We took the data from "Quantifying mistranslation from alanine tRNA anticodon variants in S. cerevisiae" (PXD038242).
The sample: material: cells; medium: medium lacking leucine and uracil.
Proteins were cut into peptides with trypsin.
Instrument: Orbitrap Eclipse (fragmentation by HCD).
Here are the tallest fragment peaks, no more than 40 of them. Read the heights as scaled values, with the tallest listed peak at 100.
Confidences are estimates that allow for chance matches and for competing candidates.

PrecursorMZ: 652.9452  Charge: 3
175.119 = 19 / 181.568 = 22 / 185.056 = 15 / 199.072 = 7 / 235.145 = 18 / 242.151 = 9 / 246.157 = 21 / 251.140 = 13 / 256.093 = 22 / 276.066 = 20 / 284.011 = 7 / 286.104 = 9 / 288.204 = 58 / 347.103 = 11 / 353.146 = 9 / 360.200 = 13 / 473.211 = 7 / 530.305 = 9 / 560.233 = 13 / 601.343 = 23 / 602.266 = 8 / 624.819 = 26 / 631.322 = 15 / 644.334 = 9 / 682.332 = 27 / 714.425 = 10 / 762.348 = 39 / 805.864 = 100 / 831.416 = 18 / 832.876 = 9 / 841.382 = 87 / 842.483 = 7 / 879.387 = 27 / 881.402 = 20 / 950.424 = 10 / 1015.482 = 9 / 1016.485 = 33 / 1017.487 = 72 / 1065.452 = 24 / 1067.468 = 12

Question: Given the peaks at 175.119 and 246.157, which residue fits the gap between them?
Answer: With a residue mass of 71.037, alanine (A) matches the gap of 71.038.

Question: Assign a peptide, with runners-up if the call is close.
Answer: DC[Carbamidomethyl]ASC[Carbamidomethyl]DFNRPGK[Acetyl]TC[Carbamidomethyl]AR (99%)

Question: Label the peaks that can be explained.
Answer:
175.119,y1
246.157,y2
276.066,b2
347.103,b3
624.819,y10++
682.332,y11++
762.348,y12++
805.864,y13++
831.416,y7
832.876,y14-NH3++
841.382,y14++

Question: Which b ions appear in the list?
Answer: b2 and b3.

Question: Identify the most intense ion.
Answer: The ion y13++ accounts for m/z 805.864: the last 13 residues (SCDFNRPGKTCAR), charge 2+.